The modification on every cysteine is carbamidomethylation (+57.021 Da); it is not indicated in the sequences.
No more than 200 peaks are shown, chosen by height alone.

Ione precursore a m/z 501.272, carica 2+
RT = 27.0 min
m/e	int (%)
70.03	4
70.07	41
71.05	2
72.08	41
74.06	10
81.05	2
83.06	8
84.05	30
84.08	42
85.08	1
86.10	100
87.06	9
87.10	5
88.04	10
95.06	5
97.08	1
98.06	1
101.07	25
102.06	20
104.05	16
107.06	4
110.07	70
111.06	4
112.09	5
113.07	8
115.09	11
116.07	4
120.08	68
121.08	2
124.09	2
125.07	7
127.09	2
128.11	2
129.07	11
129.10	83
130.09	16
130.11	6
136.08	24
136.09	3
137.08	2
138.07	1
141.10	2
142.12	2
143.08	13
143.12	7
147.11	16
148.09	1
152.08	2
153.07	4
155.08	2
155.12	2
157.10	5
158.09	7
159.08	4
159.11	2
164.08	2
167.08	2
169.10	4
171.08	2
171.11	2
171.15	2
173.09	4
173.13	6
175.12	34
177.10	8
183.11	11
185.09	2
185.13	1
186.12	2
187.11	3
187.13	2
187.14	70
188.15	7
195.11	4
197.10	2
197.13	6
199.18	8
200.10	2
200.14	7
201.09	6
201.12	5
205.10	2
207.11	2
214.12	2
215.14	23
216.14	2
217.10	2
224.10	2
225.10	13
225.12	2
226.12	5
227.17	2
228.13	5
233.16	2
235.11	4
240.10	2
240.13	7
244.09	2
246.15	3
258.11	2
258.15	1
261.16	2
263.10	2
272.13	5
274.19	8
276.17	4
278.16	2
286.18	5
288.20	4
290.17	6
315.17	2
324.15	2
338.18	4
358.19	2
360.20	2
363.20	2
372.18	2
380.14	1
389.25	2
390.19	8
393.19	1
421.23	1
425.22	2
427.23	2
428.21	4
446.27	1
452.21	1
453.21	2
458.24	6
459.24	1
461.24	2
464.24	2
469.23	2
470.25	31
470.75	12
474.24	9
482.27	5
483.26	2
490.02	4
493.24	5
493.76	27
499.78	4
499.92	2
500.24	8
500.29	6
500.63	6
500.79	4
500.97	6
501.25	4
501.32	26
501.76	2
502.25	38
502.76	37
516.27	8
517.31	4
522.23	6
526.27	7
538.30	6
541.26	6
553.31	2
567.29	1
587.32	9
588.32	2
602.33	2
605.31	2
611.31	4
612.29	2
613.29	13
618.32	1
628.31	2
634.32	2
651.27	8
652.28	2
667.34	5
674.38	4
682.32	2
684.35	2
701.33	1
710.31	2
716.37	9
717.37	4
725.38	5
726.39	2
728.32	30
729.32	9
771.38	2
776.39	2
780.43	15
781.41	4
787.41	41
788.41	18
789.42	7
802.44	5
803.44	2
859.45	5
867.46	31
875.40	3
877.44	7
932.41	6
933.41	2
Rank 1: TLAEINANR - 99%
Mods: none; Chemical formula: C41H72N14O15; Explained intensity: 26%; Precursor neutral mass: 1000.529 Da
Fragment assignments:
a1 74.06
E-H2O immonium 84.05
L/I immonium 86.10
N immonium 87.06
L/I immonium isotope 87.10
E immonium 102.06
R-NH3 immonium 112.09
y1-NH3 158.09
y1 175.12
a2 187.14
a2 isotope 188.15
b2-H2O 197.13
b2 215.14
b2 isotope 216.14
y2-NH3 272.13
b3 286.18
y3 360.20
AEIN internal 428.21
y4 474.24
y5 587.32
y5 isotope 588.32
y6 716.37
y6 isotope 717.37
y7 787.41
y7 isotope 788.41
y7 2nd isotope 789.42

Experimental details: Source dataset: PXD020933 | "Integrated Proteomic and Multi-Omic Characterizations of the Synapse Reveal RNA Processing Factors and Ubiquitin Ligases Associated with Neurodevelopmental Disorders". The study's record names Homo sapiens and Mus musculus. Protease: trypsin. Precursors were fragmented using HCD; instrument: Q Exactive.